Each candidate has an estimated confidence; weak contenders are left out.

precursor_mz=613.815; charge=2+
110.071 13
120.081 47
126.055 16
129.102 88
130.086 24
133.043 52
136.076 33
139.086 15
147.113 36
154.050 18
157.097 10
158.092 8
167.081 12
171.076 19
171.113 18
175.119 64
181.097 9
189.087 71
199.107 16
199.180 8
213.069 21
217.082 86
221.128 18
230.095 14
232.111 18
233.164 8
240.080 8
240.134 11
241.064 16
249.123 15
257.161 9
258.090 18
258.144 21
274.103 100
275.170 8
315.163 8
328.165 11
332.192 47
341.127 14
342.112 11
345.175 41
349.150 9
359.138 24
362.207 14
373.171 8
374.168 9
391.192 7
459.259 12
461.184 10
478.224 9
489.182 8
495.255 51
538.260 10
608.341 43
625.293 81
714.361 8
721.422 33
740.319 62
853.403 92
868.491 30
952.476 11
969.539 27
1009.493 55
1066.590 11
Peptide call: C[Carbamidomethyl]PTFILYGQK
Est. probability: 99%
Runners-up: n/a
Modifications: carbamidomethylation on C1
Chemical formula: C57H87N13O15S
Calculated mass: 1225.6165 Da
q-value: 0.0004
Matched peaks: 147.11 = y1+ | 275.17 = y2+ | 332.19 = y3+ | 495.26 = y4+ | 608.34 = y5+ | 721.42 = y6+ | 868.49 = y7+ | 969.54 = y8+ | 1066.59 = y9+ | 258.09 = b2+ | 359.14 = b3+ | 129.10 = y1-H2O+ | 130.09 = y1-NH3+ | 257.16 = y2-H2O+ | 258.14 = y2-NH3+ | 315.16 = y3-NH3+ | 478.22 = y4-NH3+ | 240.08 = b2-H2O+ | 341.13 = b3-H2O+ | 714.36 = b6-H2O+ | 133.04 = a1+ | 230.10 = a2+ | 349.15 = int. YGQ | 362.21 = int. TFI | 459.26 = int. PTFI | 120.08 = imm F | 136.08 = imm Y

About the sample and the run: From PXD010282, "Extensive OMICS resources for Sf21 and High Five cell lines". Species in the dataset: Spodoptera frugiperda and Trichoplusia ni. Sample conditions: strain: Sf21; material: cells; extract: tryptic peptides, high pH reversed-phase prefractionated; method: MaxQuant Andromeda peak list, HCD FTMS. The proteins were cleaved with trypsin. These are deconvoluted peaks, so an ion of higher charge, the precursor included, can appear at its 1+ m/z.